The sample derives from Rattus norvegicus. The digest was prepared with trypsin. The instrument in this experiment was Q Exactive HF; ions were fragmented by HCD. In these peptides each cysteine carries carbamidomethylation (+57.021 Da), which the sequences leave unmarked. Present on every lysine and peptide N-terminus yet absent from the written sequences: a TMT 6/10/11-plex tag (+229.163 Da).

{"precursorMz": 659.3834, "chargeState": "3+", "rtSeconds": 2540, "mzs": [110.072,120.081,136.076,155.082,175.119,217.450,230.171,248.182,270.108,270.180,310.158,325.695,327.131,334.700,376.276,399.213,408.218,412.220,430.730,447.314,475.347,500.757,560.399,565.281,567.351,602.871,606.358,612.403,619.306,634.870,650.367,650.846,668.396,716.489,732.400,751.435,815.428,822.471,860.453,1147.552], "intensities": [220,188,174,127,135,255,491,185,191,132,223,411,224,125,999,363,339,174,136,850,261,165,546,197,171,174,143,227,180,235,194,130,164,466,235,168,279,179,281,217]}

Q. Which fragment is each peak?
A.
| m/z | ion |
|---|---|
| 376.276 | y1 |
| 447.314 | y2 |
| 560.399 | y3 |
| 230.171 | tag ion |
| 716.489 | y5 |
| 860.453 | b5 |
| 732.400 | b4 |
| 1147.552 | b8 |
| 619.306 | b3 |
| 668.396 | b4-64 |
| 270.180 | int IGV |

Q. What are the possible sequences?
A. QNM[+15.9949]LQGTEIGVLAK (0.99)

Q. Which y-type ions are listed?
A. y1, y2, y3 and y5.